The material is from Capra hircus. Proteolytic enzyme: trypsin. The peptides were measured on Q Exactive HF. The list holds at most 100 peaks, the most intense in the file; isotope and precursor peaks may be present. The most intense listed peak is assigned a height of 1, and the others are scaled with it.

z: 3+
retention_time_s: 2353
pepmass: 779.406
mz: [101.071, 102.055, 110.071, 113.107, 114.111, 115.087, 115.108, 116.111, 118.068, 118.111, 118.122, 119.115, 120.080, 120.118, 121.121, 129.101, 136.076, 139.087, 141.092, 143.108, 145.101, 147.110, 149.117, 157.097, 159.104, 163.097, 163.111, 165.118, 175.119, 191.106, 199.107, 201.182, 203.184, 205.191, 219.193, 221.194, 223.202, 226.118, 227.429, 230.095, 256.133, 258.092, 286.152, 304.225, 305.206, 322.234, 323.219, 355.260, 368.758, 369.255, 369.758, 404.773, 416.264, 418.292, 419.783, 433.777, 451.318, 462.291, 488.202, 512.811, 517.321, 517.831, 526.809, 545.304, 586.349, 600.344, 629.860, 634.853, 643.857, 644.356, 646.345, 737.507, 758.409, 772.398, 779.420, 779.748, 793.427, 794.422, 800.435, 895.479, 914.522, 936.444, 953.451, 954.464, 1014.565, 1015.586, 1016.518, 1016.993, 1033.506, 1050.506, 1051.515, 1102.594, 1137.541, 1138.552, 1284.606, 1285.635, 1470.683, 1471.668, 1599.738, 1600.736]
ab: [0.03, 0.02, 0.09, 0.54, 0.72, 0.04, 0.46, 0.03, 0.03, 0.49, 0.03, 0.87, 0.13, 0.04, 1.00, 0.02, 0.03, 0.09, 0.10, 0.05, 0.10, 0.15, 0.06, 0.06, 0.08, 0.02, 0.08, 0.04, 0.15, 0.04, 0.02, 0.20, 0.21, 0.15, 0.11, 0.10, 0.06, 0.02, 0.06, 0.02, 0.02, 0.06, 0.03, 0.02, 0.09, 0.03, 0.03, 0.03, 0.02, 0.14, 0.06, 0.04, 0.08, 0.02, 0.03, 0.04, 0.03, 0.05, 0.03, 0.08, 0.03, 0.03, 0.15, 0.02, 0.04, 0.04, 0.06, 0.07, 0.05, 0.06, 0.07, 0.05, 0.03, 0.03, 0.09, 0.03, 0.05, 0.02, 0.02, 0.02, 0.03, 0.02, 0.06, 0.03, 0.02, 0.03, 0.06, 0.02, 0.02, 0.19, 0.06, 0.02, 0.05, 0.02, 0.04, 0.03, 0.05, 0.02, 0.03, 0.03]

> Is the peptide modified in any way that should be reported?
Yes, as follows: an iTRAQ 8-plex tag on the N-terminus, an iTRAQ 8-plex tag on K1 and carbamidomethylation on C8.

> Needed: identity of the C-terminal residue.
Arginine (R)

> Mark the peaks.
y1 +R (175.12) | y3 +LQ (416.26) | y4 +E (545.30) | y5 +T (646.35) | y6 +F (793.43) | y7 +C[+57.0215] (953.45) | y8 +P (1050.51) | y9 +S (1137.54) | y10 +F (1284.61) | y12 +GE (1470.68) | y13 +E (1599.74) | b1 +[+304.2054]-K[+304.2054] (737.51) | b1++ (369.26) | b2++ +E (433.78) | b3++ +G (462.29) | b4++ +E (526.81) | b5++ +F (600.34) | b6++ +S (643.86) | b8++ +PC[+57.0215] (772.40) | y2-NH3 (286.15) | b6-H2O++ (634.85) | immonium Q (101.07) | immonium E (102.06) | tag reporter (113.11) | tag reporter (114.11) | tag reporter (115.11) | tag reporter (116.11) | tag reporter (118.11) | tag reporter (118.12) | tag reporter (119.12) | tag reporter (120.12) | tag reporter (121.12) | b1++ 13C (369.76) | b6++ 13C (644.36) | y8 13C (1051.52) | y9 13C (1138.55) | y13 13C (1600.74)

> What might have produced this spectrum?
[+304.2054]-K[+304.2054]EGEFSPC[+57.0215]FTELQR (prob. 99%)